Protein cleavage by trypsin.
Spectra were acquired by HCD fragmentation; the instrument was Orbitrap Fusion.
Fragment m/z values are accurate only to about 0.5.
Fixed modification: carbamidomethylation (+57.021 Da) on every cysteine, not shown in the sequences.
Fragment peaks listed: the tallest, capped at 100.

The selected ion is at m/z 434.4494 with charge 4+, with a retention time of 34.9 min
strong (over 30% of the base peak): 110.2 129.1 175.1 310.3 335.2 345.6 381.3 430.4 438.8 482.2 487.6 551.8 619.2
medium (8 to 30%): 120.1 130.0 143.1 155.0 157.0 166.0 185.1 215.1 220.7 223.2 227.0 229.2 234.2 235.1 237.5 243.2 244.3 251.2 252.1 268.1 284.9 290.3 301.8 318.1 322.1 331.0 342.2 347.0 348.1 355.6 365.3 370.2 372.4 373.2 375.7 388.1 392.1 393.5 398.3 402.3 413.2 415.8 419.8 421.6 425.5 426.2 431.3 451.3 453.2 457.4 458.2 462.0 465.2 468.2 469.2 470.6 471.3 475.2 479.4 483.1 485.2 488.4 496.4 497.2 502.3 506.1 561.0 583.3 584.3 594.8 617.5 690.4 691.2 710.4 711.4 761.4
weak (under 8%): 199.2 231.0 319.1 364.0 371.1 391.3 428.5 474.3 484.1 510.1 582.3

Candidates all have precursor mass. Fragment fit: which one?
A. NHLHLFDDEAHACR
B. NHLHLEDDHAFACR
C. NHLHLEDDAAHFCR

Choose C, NHLHLEDDAAHFCR.

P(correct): 0.99
Fragment matches:
110.2  imm(H)
120.1  imm(F)
175.1  y1
235.1  b2-NH3
252.1  b2
310.3  y4^2
318.1  y2-NH3
335.2  y2
345.6  y5^2
365.3  b3
381.3  y6^2
430.4  b7^2
438.8  y7^2
465.2  y3-NH3
474.3  a4
482.2  y3
483.1  y3 iso1
485.2  b4-NH3
496.4  y8^2
502.3  b4
561.0  y9^2
617.5  y10^2
619.2  y4
690.4  y5
761.4  y6